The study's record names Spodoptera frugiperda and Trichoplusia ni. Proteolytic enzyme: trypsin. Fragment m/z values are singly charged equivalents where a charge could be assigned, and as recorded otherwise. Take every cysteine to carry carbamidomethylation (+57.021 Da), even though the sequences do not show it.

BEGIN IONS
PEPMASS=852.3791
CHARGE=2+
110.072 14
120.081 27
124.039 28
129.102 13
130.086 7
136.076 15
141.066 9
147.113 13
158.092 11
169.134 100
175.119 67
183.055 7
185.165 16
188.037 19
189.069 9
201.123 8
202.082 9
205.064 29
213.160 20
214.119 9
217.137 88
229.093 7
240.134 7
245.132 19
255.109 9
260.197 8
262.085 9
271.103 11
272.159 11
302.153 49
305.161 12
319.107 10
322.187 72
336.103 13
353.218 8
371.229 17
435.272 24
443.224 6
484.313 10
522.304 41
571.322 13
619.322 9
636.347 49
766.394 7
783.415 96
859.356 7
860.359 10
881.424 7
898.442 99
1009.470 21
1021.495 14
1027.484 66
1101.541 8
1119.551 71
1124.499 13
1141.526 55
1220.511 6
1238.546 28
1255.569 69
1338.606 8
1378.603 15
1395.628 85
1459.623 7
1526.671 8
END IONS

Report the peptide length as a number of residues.
The peptide is 14 residues long.

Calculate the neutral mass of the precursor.
With 1.00728 as the proton mass, (m/z − 1.00728) × 2 = 1702.744 Da.

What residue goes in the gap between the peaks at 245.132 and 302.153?
Measured gap 57.021 versus residue mass 57.021: a match to glycine (G).

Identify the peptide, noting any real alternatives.
IMGM(ox)NNEDFNSIFR
Posterior probability: 99%

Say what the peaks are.
F immonium 120.081, y1-NH3+ 158.092, y1+ 175.119, internal MG 189.069, internal SI 201.123, internal NS 202.082, internal GM(ox) 205.064, a2+ 217.137, internal NN 229.093, b2+ 245.132, internal M(ox)N 262.085, b3+ 302.153, y2-NH3+ 305.161, internal GM(ox)N 319.107, y2+ 322.187, internal MGM(ox) 336.103, y3+ 435.272, y4+ 522.304, y5-NH3+ 619.322, y5+ 636.347, y6-NH3+ 766.394, y6+ 783.415, y7+ 898.442, y8-H2O+ 1009.470, y8+ 1027.484, y9-NH3+ 1124.499, y9+ 1141.526, y10-NH3+ 1238.546, y10+ 1255.569, y11-CH4SO+ 1338.606, y12-CH4SO+ 1395.628, y12+ 1459.623, y13-CH4SO+ 1526.671

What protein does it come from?
LOW QUALITY PROTEIN: myosin heavy chain, non-muscle (LOC118264677, A0A9R0E7Q1, Spodoptera frugiperda), residues 340 to 353; it is shared, with other genes numbering 2.